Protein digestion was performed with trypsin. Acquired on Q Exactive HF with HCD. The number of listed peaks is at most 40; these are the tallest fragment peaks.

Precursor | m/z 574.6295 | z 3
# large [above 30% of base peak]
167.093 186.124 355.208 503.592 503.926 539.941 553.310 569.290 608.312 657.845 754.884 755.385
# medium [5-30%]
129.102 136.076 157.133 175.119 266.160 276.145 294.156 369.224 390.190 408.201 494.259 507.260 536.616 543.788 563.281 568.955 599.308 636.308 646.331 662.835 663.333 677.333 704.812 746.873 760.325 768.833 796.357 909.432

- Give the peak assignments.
  175.119 [y1]; 369.224 [y3]; 553.310 [y5]; 355.208 [y6²⁺]; 494.259 [y8²⁺]; 543.788 [y9²⁺]; 608.312 [y10²⁺]; 657.845 [y11²⁺]; 754.884 [y12²⁺]; 503.592 [y12³⁺]; 536.616 [y13³⁺]; 408.201 [b3]; 636.308 [b5]; 677.333 [b11²⁺]; 599.308 [y10-H2O²⁺]; 390.190 [b3-H2O]; 186.124 [a2]; 568.955 [precursor-NH3³⁺]; 266.160 [int(VH(+57.02)-CO)]; 294.156 [int(VH(+57.02))]; 136.076 [imm. Y]; 503.926 [y12³⁺ 13C]; 569.290 [precursor-NH3³⁺ 13C]; 755.385 [y12²⁺ 13C]

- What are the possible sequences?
  1. NVH(+57.02)VEVYDRPSPPR [very likely]